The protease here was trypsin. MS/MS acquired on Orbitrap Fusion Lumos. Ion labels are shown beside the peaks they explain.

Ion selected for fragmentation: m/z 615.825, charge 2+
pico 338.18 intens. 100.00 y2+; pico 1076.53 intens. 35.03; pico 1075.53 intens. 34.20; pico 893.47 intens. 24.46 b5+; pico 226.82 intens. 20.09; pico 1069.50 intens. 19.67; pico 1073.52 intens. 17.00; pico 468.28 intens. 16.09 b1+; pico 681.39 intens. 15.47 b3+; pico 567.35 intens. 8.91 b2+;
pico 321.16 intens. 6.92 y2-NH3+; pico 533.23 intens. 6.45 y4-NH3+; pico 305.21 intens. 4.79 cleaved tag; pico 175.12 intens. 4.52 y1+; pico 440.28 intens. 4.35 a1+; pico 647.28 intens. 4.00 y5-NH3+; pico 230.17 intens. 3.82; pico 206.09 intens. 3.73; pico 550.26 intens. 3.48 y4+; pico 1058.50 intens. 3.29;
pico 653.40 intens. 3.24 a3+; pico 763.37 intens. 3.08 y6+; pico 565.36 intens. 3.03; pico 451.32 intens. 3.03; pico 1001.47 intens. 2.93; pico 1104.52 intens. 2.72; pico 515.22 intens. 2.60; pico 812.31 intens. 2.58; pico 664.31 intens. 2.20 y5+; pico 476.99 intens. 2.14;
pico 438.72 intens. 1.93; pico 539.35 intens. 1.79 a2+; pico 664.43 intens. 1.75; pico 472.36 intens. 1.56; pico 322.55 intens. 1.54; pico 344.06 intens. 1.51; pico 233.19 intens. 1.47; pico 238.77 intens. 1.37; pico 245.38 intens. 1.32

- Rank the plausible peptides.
  [+304.2071]-YVNPDYR
Certainty: 0.98

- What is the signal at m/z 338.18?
  The annotation at m/z 338.18 is y2+, which stands for the last 2 residues (YR), charge 1+.

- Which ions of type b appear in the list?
  b1, b2, b3 and b5.

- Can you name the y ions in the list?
  y1, y2, y4, y5 and y6.